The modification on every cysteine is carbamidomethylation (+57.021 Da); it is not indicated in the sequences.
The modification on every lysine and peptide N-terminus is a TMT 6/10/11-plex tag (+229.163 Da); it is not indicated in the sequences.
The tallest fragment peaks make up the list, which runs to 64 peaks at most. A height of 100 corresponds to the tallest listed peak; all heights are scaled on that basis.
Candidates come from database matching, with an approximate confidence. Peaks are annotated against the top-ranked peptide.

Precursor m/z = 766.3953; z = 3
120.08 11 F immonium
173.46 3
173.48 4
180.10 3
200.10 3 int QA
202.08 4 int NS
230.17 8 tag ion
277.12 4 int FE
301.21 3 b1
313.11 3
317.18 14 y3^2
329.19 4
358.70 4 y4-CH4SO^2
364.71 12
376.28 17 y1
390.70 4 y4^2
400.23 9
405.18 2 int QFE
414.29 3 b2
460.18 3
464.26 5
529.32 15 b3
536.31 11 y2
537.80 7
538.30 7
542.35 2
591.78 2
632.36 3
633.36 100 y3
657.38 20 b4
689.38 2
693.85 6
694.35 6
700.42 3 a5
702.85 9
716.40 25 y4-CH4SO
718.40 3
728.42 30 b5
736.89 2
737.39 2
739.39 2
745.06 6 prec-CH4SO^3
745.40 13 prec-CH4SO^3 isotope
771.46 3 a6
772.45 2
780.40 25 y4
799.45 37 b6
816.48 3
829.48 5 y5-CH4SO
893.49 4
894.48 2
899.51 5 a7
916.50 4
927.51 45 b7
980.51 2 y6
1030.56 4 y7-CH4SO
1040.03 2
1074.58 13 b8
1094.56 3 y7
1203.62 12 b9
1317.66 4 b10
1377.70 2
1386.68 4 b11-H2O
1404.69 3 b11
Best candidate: ALDQAAQFENSIM[Oxidation]PCK
Estimated probability: 0.99
Cleavages seen: 15 of 15
Protein match: adenylate kinase (CHLRE_01g029750v5, A0A2K3E6L7)
Organism: Chlamydomonas reinhardtii
Measured neutral mass: 2296.164 Da

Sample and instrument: The biological material was derived from Chlamydomonas reinhardtii. Recorded for this sample: material: extracellular vesicles from culture medium. enzyme=trypsin. Which instrument and fragmentation? Orbitrap Fusion and HCD.